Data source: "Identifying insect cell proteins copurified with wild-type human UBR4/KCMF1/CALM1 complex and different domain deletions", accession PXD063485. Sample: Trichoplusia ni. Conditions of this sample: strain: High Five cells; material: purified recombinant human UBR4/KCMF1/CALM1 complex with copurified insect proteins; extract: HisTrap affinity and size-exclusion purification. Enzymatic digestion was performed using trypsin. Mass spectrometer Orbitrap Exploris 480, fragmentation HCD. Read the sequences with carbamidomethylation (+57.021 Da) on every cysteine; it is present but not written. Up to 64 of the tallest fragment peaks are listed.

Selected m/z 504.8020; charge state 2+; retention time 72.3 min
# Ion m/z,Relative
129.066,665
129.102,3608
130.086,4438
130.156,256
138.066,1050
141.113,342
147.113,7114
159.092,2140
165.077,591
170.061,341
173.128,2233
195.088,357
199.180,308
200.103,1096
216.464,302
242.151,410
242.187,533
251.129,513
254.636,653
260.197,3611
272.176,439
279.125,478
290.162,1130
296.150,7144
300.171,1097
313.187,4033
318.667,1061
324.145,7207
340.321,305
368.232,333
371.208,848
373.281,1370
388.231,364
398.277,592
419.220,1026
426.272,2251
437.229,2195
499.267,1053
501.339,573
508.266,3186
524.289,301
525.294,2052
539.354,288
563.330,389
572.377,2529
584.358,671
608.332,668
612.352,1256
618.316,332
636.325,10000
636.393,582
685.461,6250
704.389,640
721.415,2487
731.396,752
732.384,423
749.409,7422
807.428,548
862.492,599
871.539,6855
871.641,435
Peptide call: HWLAQLIK
Conf.: confident
Modified residues: none; Theoretical neutral mass: 1007.5916 Da; Share of listed intensity explained: 85%; Cleavages seen: 7 of 7; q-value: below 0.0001; From protein: CCR4-NOT transcription complex subunit 9 (LOC113499543, A0A7E5W5A1); Precursor neutral mass: 1007.589 Da; Residues the ladder does not order: none
Marked peaks: y1-H2O 129.102; y1-NH3 130.086; y1 147.113; Imm-W 159.092; internal AQ 200.103; internal QL 242.151; y2-H2O 242.187; b4++ 254.636; y2 260.197; internal WL-CO 272.176; a2 296.150; internal WL 300.171; internal LAQ 313.187; b5++ 318.667; b2 324.145; internal WLA 371.208; y3 373.281; b3-H2O 419.220; internal LAQL 426.272; b3 437.229; internal WLAQ 499.267; y4 501.339; b4 508.266; y5 572.377; a5 608.332; b5-H2O 618.316; b5 636.325; y6 685.461; a6 721.415; b6-H2O 731.396; b6-NH3 732.384; b6 749.409; b7 862.492; y7 871.539